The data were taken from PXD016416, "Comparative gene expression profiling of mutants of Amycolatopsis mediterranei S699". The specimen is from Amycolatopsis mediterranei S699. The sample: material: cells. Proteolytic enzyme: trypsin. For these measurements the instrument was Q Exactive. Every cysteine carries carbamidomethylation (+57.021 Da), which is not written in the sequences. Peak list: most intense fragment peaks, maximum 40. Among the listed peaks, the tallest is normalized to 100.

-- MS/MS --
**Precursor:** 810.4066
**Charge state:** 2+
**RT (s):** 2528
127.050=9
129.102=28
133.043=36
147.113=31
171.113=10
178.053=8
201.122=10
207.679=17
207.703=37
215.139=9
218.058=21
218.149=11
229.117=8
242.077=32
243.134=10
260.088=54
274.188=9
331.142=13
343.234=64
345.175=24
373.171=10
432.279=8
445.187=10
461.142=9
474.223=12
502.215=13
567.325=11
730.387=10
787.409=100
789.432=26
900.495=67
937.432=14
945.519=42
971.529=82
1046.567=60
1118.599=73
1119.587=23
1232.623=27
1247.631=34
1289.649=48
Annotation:
129.102: y1-H2O
133.043: imm. C(cam)
147.113: y1
171.113: b2
201.122: y2-NH3
218.149: y2
331.142: b3
432.279: y4
445.187: b5
789.432: y7
945.519: y9
1046.567: y10
1232.623: y12
1289.649: y13
Proposed sequence: IGCGGETGVDLETLAK
Confidence: 90%
Chemical formula: C67H114N18O26S; Monoisotopic mass: 1618.7872 Da; Explained intensity: 32%; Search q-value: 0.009; Protein: Proansamycin X synthase (rifF, O52547); Species: Amycolatopsis mediterranei; Order not shown by the fragments: I1-G2, G8-V9, D10-E12, T13-L14
Probable co-eluting peptide: GSDLEFALGYSHPVK (2+, m/z 810.41): b3 260.088, y3 343.234, b4 373.171, b5 502.215, y5 567.325, y6 730.387, y7 787.409, y8 900.495, y9 971.529, y10 1118.599, y11 1247.631